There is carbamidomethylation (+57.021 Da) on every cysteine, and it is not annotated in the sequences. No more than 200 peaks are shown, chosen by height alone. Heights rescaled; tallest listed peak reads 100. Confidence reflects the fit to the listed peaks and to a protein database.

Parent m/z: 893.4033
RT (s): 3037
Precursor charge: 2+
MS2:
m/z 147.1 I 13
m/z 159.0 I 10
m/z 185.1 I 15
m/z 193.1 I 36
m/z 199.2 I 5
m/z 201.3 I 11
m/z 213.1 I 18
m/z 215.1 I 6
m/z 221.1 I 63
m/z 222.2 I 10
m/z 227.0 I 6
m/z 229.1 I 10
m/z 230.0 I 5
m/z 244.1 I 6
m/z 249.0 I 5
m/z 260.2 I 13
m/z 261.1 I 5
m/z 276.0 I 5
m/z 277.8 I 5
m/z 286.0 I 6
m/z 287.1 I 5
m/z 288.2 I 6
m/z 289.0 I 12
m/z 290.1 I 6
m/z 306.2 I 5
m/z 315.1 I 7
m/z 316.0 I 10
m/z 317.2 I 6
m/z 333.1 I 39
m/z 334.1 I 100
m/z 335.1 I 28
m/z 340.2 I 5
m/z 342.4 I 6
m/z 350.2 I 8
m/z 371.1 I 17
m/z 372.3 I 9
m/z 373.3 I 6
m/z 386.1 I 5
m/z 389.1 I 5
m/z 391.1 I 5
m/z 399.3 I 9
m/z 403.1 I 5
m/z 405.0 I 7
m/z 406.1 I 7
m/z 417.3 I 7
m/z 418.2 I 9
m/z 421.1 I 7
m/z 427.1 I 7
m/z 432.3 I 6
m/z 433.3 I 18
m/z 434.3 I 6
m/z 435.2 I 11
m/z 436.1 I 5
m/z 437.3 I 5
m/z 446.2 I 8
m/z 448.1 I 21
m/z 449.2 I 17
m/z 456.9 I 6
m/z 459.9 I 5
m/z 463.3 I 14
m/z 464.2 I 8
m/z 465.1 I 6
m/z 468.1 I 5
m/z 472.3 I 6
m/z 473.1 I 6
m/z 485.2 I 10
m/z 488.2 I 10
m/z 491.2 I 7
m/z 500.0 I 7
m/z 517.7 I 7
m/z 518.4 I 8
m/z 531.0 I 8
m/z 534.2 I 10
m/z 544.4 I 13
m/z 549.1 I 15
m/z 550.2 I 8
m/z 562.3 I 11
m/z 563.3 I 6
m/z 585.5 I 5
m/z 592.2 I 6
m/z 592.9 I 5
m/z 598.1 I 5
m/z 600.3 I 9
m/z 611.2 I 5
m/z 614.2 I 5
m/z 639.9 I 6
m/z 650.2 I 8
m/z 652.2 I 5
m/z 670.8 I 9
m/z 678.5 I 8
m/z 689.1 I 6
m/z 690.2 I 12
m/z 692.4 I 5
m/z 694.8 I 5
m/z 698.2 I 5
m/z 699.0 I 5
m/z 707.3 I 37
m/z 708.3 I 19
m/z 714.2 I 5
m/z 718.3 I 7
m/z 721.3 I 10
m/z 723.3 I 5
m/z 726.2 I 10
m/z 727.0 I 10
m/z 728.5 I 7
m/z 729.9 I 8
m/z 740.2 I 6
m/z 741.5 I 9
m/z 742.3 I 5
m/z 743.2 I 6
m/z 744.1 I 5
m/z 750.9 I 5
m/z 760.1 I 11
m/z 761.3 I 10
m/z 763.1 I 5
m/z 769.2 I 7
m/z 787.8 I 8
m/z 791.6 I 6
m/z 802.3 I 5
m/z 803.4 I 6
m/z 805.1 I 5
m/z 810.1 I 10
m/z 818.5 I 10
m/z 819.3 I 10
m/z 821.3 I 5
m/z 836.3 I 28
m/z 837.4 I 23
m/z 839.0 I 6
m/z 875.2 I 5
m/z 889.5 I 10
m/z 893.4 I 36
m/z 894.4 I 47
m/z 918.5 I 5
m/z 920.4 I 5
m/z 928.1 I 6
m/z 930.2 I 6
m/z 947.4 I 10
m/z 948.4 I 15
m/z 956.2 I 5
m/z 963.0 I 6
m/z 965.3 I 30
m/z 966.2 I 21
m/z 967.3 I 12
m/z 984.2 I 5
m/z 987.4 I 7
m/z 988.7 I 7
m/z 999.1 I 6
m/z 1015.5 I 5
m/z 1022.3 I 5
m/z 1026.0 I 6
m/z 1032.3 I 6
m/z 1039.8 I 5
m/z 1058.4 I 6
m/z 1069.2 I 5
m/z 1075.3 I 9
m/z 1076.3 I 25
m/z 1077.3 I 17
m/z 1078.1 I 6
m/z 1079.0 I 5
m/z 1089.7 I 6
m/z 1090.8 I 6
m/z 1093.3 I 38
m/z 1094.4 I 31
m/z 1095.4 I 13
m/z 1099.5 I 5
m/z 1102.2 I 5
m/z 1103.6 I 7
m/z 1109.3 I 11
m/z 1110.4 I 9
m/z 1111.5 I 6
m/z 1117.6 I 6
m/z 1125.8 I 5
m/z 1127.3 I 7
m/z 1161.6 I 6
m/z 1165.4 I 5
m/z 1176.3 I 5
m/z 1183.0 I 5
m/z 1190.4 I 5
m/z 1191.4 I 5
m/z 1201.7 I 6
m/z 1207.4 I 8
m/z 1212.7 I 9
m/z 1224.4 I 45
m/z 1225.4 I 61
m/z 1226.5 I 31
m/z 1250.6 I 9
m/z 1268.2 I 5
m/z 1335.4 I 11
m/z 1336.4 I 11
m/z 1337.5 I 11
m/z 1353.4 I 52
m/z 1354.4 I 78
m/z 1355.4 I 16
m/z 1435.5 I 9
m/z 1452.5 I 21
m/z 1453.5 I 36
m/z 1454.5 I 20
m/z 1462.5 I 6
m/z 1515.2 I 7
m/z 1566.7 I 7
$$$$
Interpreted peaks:
| m/z | ion |
|---|---|
| 147.1 | y1 +K |
| 333.1 | y2 +W |
| 448.1 | y3 +D |
| 549.1 | y4 +T |
| 650.2 | y5 +T |
| 707.3 | y6 +G |
| 836.3 | y7 +E |
| 965.3 | y8 +E |
| 1093.3 | y9 +Q |
| 1224.4 | y10 +M |
| 1353.4 | y11 +E |
| 1452.5 | y12 +V |
| 727.0 | y12^2 |
| 221.1 | b2 +GY |
| 334.1 | b3 +I |
| 433.3 | b4 +V |
| 562.3 | b5 +E |
| 821.3 | b7 +MQ |
| 1453.5 | b13 |
| 315.1 | y2-H2O |
| 690.2 | y6-NH3 |
| 819.3 | y7-NH3 |
| 1076.3 | y9-NH3 |
| 1207.4 | y10-NH3 |
| 1336.4 | y11-NH3 |
| 193.1 | a2 |
| 534.2 | a5 |
| 316.0 | b3-H2O or y2-NH3 |
| 1435.5 | b13-H2O or y12-NH3 |
| 159.0 | immonium W |
| 434.3 | b4 isotope |
| 708.3 | y6 isotope |
| 966.2 | y8 isotope |
| 1077.3 | y9-NH3 isotope |
| 1094.4 | y9 isotope |
| 1337.5 | y11-NH3 isotope |
| 1454.5 | b13 isotope |
Sequences that fit:
- GYIVEMQEEGTTDWK [firm, 99%]
Formula: C78H116N18O28S | Calculated monoisotopic mass: 1784.7927 Da | Mass error: -0.4 ppm | Explained intensity: 38% | Backbone bonds with an ion: 13 of 14 | Measured neutral mass: 1784.792 Da | Order not fixed by the main ion series: G1-Y2

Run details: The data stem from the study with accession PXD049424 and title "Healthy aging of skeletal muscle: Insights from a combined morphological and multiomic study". The sample under study is from Homo sapiens. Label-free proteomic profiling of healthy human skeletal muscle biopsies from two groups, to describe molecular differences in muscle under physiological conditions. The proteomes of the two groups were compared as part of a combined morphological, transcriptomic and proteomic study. For digestion, trypsin was used. MS instrument: Orbitrap Fusion Lumos | fragmentation: HCD. Fragment m/z values are accurate only to about 0.5.